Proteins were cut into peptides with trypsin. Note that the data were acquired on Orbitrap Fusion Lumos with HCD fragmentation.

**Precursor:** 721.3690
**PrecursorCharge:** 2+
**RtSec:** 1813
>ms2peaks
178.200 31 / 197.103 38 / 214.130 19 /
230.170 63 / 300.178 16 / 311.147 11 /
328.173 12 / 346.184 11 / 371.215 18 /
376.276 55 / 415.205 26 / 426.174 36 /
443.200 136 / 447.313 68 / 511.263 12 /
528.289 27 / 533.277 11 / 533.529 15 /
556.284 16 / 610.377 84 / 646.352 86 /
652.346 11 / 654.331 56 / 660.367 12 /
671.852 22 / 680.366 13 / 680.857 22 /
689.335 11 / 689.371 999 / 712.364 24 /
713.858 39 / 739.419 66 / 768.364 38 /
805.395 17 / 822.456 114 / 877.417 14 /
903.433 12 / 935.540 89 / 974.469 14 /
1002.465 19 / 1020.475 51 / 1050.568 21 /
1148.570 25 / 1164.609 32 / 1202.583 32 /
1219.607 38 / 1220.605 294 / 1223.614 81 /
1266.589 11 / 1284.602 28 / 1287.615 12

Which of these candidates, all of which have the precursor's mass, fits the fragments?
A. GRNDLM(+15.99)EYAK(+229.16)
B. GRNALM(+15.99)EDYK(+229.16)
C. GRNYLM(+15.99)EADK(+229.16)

GRNDLM(+15.99)EYAK(+229.16) (A).

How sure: 99%
Ions assigned:
- b2-NH3, 197.10
- b2, 214.13
- whole tag, 230.17
- a3, 300.18
- b3-NH3, 311.15
- b3, 328.17
- y1, 376.28
- a4, 415.21
- b4-NH3, 426.17
- b4, 443.20
- y2, 447.31
- a5, 528.29
- b5, 556.28
- y3, 610.38
- precursor-CH4SO^2, 689.37
- precursor-H2O^2, 712.36
- y4, 739.42
- b7-CH4SO, 768.36
- y5-CH4SO, 822.46
- y6-CH4SO, 935.54
- b9-CH4SO, 1002.47
- y7-CH4SO, 1050.57
- y8-CH4SO, 1164.61